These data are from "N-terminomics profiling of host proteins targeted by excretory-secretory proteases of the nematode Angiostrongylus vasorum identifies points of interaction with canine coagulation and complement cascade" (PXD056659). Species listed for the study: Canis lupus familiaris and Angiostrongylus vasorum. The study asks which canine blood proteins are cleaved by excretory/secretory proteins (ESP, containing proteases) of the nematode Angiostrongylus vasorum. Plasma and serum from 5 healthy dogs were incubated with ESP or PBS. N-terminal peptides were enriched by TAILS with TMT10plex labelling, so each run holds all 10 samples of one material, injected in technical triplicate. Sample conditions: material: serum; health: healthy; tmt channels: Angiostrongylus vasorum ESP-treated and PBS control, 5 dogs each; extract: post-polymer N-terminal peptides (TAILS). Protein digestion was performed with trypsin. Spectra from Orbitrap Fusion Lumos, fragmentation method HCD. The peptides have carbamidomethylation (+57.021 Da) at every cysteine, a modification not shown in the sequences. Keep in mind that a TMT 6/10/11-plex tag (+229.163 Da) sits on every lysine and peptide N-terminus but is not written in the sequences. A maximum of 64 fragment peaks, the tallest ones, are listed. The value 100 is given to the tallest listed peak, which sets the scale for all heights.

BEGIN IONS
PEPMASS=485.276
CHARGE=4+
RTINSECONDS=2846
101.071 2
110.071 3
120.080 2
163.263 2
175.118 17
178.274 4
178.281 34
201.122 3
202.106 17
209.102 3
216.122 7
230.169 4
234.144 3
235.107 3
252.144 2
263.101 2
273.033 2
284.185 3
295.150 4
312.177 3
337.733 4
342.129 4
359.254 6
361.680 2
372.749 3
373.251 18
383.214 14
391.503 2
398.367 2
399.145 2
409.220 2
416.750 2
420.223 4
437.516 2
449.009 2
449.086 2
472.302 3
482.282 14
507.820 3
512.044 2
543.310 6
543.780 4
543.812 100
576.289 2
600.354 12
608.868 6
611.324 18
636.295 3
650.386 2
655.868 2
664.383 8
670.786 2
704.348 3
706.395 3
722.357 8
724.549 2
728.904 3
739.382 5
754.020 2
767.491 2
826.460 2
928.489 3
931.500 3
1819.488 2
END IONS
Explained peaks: {"imm. Q": 101.071, "imm. H": 110.071, "y1": 175.118, "internal AH": 209.102, "intact tag": 230.169, "y2-17": 295.150, "y2": 312.177, "b2^2+": 337.733, "internal PED": 342.129, "y6-17^2+": 361.680, "b3^2+": 373.251, "y3": 383.214, "y4": 482.282, "b6^2+": 543.812, "b7^2+": 600.354, "y5": 611.324, "b8-17^2+": 655.868, "b8^2+": 664.383, "y6-17": 722.357, "b9^2+": 728.904, "y6": 739.382}
Best hit: SKAPEDLQEVAHR
Certainty: confident
Alternatives: n/a
Modifications: only the fixed ones | Share of listed intensity explained: 59% | Cleavages seen: 9 of 12 | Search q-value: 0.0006 | Neutral mass: 1937.075 Da | Specificity: one end was not made by the enzyme | Residues whose order the peaks leave open: S1-K2, P4-D6